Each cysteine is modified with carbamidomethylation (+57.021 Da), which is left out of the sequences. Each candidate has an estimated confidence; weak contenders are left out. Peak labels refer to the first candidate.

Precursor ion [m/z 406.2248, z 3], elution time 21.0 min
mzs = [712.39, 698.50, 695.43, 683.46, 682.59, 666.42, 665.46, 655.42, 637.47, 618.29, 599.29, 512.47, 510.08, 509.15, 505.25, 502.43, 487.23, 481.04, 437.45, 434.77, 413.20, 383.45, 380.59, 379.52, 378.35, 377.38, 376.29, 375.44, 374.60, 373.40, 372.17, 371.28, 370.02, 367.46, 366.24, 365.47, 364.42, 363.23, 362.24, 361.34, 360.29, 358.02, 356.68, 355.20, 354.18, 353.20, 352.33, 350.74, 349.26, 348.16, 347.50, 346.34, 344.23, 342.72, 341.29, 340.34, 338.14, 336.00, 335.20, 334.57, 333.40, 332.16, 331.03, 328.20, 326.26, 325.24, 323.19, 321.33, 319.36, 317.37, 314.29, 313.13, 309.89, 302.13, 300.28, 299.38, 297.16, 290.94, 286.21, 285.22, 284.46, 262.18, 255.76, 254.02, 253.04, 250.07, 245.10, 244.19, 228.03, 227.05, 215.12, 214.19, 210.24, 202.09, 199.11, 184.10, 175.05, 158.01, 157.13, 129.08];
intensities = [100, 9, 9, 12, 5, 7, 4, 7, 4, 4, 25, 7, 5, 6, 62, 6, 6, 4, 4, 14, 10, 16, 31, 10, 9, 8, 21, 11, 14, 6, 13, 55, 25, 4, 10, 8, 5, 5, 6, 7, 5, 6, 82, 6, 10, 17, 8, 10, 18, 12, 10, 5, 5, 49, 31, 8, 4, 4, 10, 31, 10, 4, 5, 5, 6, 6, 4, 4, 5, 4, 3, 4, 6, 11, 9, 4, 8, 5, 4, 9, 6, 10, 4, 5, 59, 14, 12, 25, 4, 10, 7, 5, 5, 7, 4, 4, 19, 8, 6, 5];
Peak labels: 262.18 y2 +SR | 349.26 y3 +S | 505.25 y5 +VG | 253.04 y5^2+ | 618.29 y6 +I | 285.22 b2 +KK[Formyl] | 413.20 b3 +Q | 599.29 b5 +EG | 300.28 b5^2+ | 712.39 b6 +I | 356.68 b6^2+ | 434.77 b8^2+ +VG | 175.05 y1 or y3^2+
Proposed sequence: KK[Formyl]QEGIVGSSR (toss-up); K[Formyl]KQEGIVGSSR (long shot); [Formyl]-KKQEGIVGSSR (long shot)
Positional isomers that this scan does not fully resolve.
Protein match: H(+)/Cl(-) exchange transporter 3 (Clcn3, P51791)
Location: 721-731
Organism: Mus musculus
Observed mass: 1215.653 Da

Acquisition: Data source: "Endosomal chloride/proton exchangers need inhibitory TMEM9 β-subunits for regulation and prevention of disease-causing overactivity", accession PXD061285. Sampled organism(s): Mus musculus. The study asks which proteins assemble with the endosomal chloride/proton exchangers ClC-3, ClC-4 and ClC-5, and identifies TMEM9 and TMEM9B as their beta-subunits. Membranes from mouse brains of several genotypes (wild type, transgenic Venus-ClC-3, TMEM9 or TMEM9B knockout) were solubilized and affinity-purified with several antibodies against TMEM9, TMEM9B or GFP, with control IgG as negative control, followed by mass spectrometry. Peptides were generated by digestion with trypsin. The fragmentation method was CID, and the measurements were made on LTQ Orbitrap Elite. MS2 resolution: low (0.5 m/z tolerance).